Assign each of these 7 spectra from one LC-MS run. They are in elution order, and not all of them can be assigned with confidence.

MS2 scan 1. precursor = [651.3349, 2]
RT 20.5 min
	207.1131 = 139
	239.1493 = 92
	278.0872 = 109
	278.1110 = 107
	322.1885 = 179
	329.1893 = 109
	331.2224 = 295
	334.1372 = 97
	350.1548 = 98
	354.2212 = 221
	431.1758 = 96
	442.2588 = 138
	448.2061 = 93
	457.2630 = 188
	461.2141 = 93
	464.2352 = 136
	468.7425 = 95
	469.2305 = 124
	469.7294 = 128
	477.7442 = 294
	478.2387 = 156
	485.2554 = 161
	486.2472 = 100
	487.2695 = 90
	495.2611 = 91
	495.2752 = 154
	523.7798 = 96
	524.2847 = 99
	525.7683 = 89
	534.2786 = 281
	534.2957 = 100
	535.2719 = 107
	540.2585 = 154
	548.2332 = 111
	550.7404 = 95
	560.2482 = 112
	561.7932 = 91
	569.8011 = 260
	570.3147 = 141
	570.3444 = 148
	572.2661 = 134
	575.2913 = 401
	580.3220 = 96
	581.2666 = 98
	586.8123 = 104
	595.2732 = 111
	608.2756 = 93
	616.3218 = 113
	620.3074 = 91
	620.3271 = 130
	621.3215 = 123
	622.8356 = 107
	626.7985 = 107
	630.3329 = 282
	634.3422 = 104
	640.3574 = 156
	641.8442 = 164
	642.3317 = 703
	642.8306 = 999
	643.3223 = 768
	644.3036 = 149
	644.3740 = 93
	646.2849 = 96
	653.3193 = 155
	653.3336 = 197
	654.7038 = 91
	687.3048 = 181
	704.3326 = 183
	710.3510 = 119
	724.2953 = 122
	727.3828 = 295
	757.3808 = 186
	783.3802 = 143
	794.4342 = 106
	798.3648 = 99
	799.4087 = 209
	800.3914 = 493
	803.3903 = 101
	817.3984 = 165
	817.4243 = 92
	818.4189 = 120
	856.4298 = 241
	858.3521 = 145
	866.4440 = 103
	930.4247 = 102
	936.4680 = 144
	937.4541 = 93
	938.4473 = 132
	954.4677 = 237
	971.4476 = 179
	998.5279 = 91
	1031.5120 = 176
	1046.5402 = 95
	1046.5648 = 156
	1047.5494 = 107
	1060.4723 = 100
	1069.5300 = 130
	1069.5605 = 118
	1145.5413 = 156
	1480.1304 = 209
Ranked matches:
  YALHLEDERR 0.98
Modified residues: none
Elemental formula: C56H88N18O18
Calculated monoisotopic mass: 1300.6524 Da
Precursor mass error: +2.2 ppm
Bonds covered: 7 of 9
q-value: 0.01
Identified fragments: 642.83 precursor-NH3++, 642.33 precursor-H2O++, 800.39 y6-NH3, 575.29 y4, 331.22 y2, 727.38 b6, 477.74 y7++, 534.28 y8++, 569.80 y9++, 954.47 y7, 799.41 y6-H2O, 704.33 y5, 687.30 y5-NH3, 322.19 internal ALH, 971.45 b8, 485.26 b4, 936.47 y7-H2O, 207.11 a2, 442.26 y3-H2O, 469.73 y7-NH3++ isotope, 469.23 y7-NH3++, 580.32 b5-H2O, 468.74 y7-H2O++, 937.45 y7-NH3, 817.42 y6, 525.77 y8-NH3++

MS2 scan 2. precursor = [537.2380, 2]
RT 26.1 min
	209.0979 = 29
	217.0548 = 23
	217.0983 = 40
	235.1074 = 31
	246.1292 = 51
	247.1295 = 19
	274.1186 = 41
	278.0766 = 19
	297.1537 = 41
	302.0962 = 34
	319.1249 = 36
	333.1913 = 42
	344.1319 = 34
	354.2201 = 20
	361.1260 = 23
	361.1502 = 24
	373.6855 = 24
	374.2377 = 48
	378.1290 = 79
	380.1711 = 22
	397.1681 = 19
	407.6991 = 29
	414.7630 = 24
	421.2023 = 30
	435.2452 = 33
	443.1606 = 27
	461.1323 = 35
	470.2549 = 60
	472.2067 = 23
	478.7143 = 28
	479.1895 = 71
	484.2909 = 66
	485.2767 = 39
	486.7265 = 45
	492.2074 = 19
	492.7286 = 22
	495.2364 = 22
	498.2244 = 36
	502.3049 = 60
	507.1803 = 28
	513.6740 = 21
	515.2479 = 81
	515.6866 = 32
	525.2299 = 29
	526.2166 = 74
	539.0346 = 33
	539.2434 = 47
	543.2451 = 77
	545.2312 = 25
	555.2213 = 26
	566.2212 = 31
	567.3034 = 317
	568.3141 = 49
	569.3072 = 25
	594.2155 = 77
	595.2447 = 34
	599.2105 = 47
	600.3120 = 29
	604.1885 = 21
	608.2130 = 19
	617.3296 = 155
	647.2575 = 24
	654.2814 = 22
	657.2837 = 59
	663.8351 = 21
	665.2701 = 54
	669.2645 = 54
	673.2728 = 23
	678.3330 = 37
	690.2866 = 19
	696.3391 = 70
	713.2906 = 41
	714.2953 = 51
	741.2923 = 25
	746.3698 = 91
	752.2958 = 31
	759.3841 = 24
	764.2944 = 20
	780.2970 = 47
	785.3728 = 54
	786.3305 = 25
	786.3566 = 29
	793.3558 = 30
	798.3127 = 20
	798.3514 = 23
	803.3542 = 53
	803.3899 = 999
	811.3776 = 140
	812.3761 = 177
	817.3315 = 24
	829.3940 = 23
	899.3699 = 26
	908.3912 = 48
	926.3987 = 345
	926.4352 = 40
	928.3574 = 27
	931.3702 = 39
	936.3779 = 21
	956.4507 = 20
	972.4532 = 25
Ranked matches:
  FDDEPHWK 0.99
Modified residues: none
Elemental formula: C50H64N12O15
Calculated monoisotopic mass: 1072.4614 Da
Precursor mass error: +0.0 ppm
Bonds covered: 6 of 7
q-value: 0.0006
Identified fragments: 926.40 y7, 567.30 y4, 811.38 y6, 378.13 b3, 479.19 internal DEPH, 696.34 y5, 470.25 y3, 908.39 y7-H2O, 333.19 y2, 713.29 a6, 678.33 y5-H2O, 235.11 a2, 793.36 y6-H2O, 507.18 b4, 741.29 b6

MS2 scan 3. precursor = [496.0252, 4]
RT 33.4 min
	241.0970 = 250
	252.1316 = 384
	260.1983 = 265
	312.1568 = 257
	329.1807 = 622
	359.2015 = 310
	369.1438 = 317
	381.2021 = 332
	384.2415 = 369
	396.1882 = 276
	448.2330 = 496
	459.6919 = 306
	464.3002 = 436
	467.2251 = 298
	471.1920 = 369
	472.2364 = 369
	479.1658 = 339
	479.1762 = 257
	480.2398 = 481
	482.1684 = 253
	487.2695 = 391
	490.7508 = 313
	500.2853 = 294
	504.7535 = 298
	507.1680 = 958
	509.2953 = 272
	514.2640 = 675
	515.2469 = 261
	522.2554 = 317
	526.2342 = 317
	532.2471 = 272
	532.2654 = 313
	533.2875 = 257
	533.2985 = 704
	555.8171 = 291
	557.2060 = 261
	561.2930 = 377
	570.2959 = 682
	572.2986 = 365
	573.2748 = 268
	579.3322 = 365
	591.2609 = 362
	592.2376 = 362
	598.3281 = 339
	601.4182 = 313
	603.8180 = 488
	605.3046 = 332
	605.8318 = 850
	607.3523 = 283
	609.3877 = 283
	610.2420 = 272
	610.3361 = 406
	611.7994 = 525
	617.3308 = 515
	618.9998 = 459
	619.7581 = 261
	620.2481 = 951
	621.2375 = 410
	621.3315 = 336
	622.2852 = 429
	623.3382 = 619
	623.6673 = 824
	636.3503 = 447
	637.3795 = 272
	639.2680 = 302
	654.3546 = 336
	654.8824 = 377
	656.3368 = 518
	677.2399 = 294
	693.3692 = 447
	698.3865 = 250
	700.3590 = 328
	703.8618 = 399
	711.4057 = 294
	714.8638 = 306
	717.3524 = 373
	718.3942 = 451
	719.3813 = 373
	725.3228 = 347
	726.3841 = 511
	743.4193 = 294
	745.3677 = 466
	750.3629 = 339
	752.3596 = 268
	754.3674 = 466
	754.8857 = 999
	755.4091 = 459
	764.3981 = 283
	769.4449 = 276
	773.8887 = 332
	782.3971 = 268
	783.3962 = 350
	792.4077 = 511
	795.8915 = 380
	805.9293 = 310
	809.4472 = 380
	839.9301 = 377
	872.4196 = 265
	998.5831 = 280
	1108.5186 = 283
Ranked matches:
  LTREPEEQRVPLGDTLK 0.90
Modified residues: none
Elemental formula: C85H145N25O29
Calculated monoisotopic mass: 1980.0640 Da
Precursor mass error: +3.9 ppm
Bonds covered: 8 of 16
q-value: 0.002
Identified fragments: 623.67 y16+++ isotope, 570.30 b9++, 623.34 y16+++, 726.38 b6, 561.29 b9-H2O++, 579.33 b5-H2O, 805.93 y14++, 500.29 b4, 743.42 y7, 260.20 y2, 533.29 y5, 698.39 a6

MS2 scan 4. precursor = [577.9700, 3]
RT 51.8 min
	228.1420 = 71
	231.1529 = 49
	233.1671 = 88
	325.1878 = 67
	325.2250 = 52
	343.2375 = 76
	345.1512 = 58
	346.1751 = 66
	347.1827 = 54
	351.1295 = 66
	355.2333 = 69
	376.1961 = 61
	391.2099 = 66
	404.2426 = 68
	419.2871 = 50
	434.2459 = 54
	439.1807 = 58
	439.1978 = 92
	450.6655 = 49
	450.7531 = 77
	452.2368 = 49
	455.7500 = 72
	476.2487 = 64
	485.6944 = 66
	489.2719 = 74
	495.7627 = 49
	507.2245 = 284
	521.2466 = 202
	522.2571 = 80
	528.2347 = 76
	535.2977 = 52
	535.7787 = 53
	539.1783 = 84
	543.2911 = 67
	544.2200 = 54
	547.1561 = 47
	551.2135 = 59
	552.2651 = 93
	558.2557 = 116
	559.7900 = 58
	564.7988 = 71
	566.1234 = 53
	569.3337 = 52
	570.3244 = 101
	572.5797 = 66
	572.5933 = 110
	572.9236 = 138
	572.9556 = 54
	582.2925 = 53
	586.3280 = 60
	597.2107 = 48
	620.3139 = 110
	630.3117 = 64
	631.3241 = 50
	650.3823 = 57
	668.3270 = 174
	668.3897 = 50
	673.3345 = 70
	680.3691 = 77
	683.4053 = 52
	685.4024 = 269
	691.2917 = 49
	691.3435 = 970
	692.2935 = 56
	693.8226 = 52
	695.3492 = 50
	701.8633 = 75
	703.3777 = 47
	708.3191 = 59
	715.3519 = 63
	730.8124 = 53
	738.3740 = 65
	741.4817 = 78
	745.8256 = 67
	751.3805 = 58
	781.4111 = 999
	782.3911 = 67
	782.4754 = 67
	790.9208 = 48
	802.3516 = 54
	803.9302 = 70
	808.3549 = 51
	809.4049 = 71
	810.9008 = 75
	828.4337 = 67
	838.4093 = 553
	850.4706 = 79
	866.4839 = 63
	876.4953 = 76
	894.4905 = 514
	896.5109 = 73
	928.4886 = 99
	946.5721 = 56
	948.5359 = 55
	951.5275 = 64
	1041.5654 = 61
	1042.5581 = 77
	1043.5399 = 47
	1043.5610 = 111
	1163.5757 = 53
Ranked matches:
  LTKPEPDIFLAC(cam)AEK 0.90
Modified residues: carbamidomethylation on C12
Elemental formula: C78H126N18O24S
Calculated monoisotopic mass: 1730.8913 Da
Precursor mass error: -1.8 ppm
Bonds covered: 6 of 14
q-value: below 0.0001
Identified fragments: 781.41 b7, 691.34 y6, 838.41 y7, 894.49 b8, 507.22 y4, 552.27 internal PEPDI, 343.24 b3, 876.50 b8-H2O, 489.27 internal DIFL, 673.33 y6-H2O, 325.19 b6-NH3++, 346.18 y6++, 391.21 b7++, 476.25 y8++, 1041.57 b9, 586.33 internal PDIFL, 439.18 internal PEPD, 1163.58 y10, 582.29 y10++, 325.23 b3-H2O, 569.33 b5, 695.35 y12++

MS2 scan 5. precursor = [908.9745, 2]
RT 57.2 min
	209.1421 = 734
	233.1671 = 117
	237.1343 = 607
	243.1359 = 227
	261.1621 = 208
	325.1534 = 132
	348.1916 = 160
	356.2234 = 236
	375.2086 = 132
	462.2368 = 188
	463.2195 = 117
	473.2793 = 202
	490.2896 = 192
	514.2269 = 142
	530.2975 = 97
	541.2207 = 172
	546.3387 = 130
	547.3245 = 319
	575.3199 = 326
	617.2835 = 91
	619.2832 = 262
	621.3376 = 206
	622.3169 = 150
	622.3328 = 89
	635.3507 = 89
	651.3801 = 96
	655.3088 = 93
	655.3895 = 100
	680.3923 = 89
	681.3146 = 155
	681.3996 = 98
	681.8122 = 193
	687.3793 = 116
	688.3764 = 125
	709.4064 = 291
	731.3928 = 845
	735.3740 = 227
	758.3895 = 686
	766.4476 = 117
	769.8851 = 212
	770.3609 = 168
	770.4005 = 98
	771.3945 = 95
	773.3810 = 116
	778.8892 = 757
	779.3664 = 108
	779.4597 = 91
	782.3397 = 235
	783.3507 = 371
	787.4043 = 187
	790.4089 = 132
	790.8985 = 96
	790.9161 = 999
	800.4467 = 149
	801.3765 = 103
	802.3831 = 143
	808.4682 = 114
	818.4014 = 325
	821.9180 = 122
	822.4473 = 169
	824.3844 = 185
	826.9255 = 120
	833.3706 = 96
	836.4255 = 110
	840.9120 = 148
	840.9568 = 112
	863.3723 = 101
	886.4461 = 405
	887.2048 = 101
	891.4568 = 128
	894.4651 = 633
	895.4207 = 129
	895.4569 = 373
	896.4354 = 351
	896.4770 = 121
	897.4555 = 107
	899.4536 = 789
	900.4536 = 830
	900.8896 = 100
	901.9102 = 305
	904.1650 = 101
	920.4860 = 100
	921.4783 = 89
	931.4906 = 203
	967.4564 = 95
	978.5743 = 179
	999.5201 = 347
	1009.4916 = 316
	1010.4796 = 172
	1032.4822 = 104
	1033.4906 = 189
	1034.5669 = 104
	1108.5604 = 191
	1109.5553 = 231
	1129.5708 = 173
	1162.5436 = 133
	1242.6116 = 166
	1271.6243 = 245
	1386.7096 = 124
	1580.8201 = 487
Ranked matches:
  HVPVIYVDYPGETSLK 0.90
Modified residues: none
Elemental formula: C85H129N19O25
Calculated monoisotopic mass: 1815.9407 Da
Precursor mass error: -3.4 ppm
Bonds covered: 6 of 15
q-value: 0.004
Identified fragments: 790.92 y14++, 731.39 y7, 900.45 precursor-NH3++, 209.14 a2, 894.47 y8, 237.13 b2, 1580.82 y14, 1009.49 y9, 709.41 b6, 1271.62 y11, 1109.56 y10 isotope, 473.28 internal PVIY, 1108.56 y10, 546.34 b5, 826.93 b15-H2O++, 808.47 b7

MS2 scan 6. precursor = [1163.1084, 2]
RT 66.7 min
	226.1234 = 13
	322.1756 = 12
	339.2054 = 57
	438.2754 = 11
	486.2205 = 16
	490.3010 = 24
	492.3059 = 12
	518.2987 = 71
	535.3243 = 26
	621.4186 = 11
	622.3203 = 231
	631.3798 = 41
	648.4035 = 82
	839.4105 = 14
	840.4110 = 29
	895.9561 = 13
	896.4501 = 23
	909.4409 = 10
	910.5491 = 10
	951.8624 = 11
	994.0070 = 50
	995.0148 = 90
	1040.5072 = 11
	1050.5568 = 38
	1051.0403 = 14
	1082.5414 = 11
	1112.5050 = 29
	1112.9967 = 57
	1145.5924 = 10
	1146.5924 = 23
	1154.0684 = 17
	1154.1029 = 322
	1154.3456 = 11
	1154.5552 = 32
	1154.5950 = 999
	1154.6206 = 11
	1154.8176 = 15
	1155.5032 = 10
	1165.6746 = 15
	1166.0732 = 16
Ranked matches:
  QPIPVLPTVHYNMGGVPTNYK 0.90
Modified residues: none
Elemental formula: C107H165N27O29S
Calculated monoisotopic mass: 2324.1987 Da
Precursor mass error: +1.5 ppm
Bonds covered: 5 of 20
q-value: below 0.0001
Identified fragments: 1154.60 precursor-NH3++, 1154.10 precursor-H2O++, 622.32 y5, 648.40 b6, 518.30 b5-NH3, 339.21 b3, 994.01 y18++, 631.38 b6-NH3, 1050.56 y19++, 535.32 b5, 896.45 y16++ isotope, 839.41 y15++, 895.96 y16++, 322.18 b3-NH3

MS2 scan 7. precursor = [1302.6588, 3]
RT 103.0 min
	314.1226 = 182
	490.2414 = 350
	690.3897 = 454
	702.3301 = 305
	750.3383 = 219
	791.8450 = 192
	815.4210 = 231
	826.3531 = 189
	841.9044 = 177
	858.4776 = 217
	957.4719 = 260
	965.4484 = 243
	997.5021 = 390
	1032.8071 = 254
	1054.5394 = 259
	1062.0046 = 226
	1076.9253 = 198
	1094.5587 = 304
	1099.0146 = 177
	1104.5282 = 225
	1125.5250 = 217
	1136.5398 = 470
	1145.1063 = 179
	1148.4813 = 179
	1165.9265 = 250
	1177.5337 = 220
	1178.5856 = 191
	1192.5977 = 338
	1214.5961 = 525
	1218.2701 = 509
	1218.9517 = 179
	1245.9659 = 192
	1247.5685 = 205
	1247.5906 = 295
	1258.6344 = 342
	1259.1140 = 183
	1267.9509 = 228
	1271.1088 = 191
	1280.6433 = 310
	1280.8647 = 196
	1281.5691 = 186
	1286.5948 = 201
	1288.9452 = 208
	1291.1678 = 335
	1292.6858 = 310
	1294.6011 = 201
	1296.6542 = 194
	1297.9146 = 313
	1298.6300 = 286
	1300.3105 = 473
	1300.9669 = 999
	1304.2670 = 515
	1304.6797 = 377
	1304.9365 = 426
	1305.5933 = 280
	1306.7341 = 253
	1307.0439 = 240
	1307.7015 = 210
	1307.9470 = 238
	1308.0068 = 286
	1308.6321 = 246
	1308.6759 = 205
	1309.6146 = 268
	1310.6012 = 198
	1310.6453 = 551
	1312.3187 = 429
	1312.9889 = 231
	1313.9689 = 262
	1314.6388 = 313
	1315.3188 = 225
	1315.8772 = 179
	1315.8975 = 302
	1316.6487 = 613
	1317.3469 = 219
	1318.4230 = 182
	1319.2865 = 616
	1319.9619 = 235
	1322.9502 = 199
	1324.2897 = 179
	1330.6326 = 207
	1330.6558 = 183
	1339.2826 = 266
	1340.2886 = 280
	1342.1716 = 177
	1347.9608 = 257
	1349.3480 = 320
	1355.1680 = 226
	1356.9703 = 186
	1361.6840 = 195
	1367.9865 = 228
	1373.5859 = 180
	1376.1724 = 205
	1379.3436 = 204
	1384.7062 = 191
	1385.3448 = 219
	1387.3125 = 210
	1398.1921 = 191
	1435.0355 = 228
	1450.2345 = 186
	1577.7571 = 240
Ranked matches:
  GSGTWYELQDLHVVDVLPQMITLSESYLQIWER 0.60
Identified fragments: 1310.65 y10, 997.50 y16++, 490.24 y3, 1094.56 y8, 1296.65 precursor-H2O+++, 1398.19 b25-NH3++, 1450.23 b26++, 841.90 b15-H2O++, 1342.17 b24++

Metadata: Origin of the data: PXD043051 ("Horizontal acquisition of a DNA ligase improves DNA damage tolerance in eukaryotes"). In terms of species, the sample is from Adineta vaga. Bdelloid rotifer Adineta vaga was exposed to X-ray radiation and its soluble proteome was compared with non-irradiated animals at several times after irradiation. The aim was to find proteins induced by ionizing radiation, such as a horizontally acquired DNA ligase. Conditions of this sample: material: whole animal soluble protein extract. Proteolysis: trypsin. Instrument: timsTOF Pro.